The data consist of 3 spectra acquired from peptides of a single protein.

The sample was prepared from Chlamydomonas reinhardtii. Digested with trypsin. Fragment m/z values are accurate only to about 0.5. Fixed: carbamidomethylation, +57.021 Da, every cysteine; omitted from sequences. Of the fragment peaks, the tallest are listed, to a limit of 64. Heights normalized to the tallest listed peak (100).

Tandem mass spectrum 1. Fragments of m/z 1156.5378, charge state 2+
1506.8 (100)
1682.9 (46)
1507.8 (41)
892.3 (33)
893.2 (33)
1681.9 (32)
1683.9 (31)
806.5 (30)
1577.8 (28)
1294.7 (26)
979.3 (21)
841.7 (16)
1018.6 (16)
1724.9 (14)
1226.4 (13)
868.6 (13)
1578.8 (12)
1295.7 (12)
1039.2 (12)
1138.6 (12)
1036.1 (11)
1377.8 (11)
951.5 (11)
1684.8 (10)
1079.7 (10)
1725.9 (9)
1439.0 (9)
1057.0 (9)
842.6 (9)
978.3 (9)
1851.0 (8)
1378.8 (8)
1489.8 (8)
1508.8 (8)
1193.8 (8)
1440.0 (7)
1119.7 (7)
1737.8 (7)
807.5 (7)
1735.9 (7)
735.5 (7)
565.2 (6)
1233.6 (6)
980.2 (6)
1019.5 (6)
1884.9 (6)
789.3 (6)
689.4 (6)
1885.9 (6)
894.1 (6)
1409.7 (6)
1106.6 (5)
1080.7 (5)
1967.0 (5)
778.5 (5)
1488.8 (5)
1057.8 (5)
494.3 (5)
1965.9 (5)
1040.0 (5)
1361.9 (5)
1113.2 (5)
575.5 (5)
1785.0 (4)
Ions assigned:
y14	1506.8
y14 13C	1507.8
b6	806.5
y15	1577.8
y12	1294.7
b8	1018.6
y16	1724.9
y15 13C	1578.8
y12 13C	1295.7
y18(2+)	1036.1
y8	951.5
y10	1079.7
y16 13C	1725.9
b16	1851.0
y14-NH3	1489.8
b9	1119.7
b15	1737.8
b6 13C	807.5
b5	735.5
b10	1233.6
b8 13C	1019.5
y17	1884.9
y6-NH3	689.4
y17 13C	1885.9
y13	1409.7
y10 13C	1080.7
b17 13C	1967.0
a6	778.5
y14-H2O	1488.8
b17	1965.9
b12	1361.9
y5	575.5
Likeliest peptide: KIWCFAPDTNGANMMIDVTK (99%)

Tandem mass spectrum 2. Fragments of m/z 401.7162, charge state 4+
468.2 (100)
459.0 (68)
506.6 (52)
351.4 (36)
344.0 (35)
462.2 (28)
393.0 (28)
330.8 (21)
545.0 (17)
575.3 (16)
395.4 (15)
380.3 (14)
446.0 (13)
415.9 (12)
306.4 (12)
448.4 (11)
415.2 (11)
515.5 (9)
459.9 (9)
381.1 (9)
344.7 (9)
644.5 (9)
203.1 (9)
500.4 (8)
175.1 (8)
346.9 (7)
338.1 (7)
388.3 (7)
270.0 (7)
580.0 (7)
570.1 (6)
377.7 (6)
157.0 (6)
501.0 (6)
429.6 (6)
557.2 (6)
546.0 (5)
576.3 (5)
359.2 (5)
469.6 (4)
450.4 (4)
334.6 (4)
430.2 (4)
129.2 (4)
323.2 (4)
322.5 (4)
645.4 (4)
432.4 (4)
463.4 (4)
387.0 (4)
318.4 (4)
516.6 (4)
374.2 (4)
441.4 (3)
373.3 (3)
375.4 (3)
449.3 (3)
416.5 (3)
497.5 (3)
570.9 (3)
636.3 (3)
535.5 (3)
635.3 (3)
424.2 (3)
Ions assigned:
y12(3+)	468.2
y8(2+)	459.0
y13(3+)	506.6
y9(3+)	344.0
b5	575.3
y8(3+)	306.4
y7(2+)	415.2
y9(2+)	515.5
y5	644.5
b2	203.1
b5-H2O	557.2
b5 13C	576.3
y5 13C	645.4
Likeliest peptide: SDDKELSGKPLMKR (99%)

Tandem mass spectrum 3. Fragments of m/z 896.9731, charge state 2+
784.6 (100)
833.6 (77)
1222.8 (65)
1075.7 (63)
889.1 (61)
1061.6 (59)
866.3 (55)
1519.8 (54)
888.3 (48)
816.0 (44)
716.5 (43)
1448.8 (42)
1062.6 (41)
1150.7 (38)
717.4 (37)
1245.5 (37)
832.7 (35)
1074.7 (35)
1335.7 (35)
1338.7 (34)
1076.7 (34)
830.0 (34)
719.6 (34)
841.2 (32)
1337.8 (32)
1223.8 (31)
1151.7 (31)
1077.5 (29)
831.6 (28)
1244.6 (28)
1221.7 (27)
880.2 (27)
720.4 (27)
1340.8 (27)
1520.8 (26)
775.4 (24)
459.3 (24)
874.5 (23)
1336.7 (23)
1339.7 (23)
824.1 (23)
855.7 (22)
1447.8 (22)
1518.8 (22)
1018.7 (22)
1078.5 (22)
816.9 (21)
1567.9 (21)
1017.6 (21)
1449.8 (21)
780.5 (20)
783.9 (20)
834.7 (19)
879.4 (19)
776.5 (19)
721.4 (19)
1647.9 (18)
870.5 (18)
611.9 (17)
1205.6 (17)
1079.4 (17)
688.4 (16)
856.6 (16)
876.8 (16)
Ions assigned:
precursor-H2O(2+)	888.3
y6	716.5
y9	1074.7
b6	719.6
y7	831.6
y10	1221.7
y4	459.3
b14(2+)	824.1
b12	1447.8
b13	1518.8
y8	1017.6
y13(2+)	783.9
b10	1205.6
Likeliest peptide: ILSEEFGWDKEIAKK (99%)

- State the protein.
  Elongation factor Tu, chloroplastic (CHLRE_12g516200v5, A8JHX9).

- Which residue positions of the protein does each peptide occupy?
  SDDKELSGKPLMKR (309-322), ILSEEFGWDKEIAKK (621-635), KIWCFAPDTNGANMMIDVTK (635-654).

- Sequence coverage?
  48 of the 845 residues, or 6%.